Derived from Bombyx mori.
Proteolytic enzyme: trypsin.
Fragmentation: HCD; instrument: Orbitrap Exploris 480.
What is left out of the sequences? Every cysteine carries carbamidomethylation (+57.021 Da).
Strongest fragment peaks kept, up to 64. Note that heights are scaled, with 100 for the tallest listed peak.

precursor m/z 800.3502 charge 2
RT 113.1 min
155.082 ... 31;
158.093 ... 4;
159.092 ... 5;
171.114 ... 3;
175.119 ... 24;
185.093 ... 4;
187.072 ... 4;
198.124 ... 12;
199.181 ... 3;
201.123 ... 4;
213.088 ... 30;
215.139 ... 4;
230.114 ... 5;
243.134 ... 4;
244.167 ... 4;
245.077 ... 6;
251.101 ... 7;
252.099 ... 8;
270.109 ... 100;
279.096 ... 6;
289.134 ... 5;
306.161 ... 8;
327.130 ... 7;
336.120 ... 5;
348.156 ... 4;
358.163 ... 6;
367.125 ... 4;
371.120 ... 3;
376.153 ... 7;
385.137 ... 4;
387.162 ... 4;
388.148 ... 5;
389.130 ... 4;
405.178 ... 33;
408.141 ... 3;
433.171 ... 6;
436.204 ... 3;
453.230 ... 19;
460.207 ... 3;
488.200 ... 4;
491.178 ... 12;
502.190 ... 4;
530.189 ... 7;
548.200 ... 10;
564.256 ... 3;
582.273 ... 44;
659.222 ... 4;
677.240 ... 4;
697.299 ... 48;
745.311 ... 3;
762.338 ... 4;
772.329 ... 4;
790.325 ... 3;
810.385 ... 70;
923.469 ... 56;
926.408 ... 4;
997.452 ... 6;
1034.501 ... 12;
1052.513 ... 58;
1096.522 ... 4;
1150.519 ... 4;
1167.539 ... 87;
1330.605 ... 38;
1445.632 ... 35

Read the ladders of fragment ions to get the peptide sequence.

From precursor m/z 800.3502 and charge 2+, the neutral mass comes to 1598.686 Da.

From the C-terminus, the y series, with water plus one proton (19.018) as its origin:
y1 175.119: +156.101 = R
y2 306.161: +131.042 = M
y3 453.230: +147.069 = F
y4 582.273: +129.043 = E
y5 697.299: +115.026 = D
y6 810.385: +113.086 = L/I
y7 923.469: +113.084 = L/I
y8 1052.513: +129.044 = E
y9 1167.539: +115.026 = D
y10 1330.605: +163.066 = Y
y11 1445.632: +115.027 = D
Last y ion to whole peptide (MH+): 154.06 = a mass that would fit G + P

For the b series, read from the N-terminus and start from a proton (1.007):
b2 155.082: +154.075 = a mass that would fit G + P
b3 270.109: +115.027 = D
b4 433.171: +163.062 = Y
b5 548.200: +115.029 = D
b6 677.240: +129.040 = E
b7 790.325: +113.085 = L/I

These singly charged ions give only part of the sequence: [gap 154.075]DYDELLDEFMR. Read L as L or I.

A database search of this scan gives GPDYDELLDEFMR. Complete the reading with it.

154.075 Da is GP, whose residues add up to 154.074.
The whole peptide comes to 1598.692 Da, against 1598.686 measured.

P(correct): 0.90
Assignments: 155.08 b2, 158.09 y1-NH3, 175.12 y1, 185.09 PD-CO internal, 213.09 PD internal, 215.14 EL-CO internal, 243.13 EL internal, 245.08 DE internal, 252.10 b3-H2O, 270.11 b3, 279.10 DY internal, 289.13 y2-NH3, 306.16 y2, 358.16 DEL internal, 376.15 PDY internal, 405.18 a4, 408.14 YDE internal, 433.17 b4, 436.20 y3-NH3, 453.23 y3, 491.18 PDYD internal, 530.19 b5-H2O, 548.20 b5, 564.26 y4-H2O, 582.27 y4, 677.24 b6, 697.30 y5, 762.34 a7, 790.33 b7, 810.39 y6, 923.47 y7, 1034.50 y8-H2O, 1052.51 y8, 1150.52 y9-NH3, 1167.54 y9, 1330.61 y10, 1445.63 y11
Probably mixed in: ADSDVPNDILEEQLYNSVVVADYDSAVEK, 4+, precursor 800.13. Ions: 187.07 b2, 389.13 b4, 488.20 b5, 926.41 y8, 997.45 y9, 1096.52 y10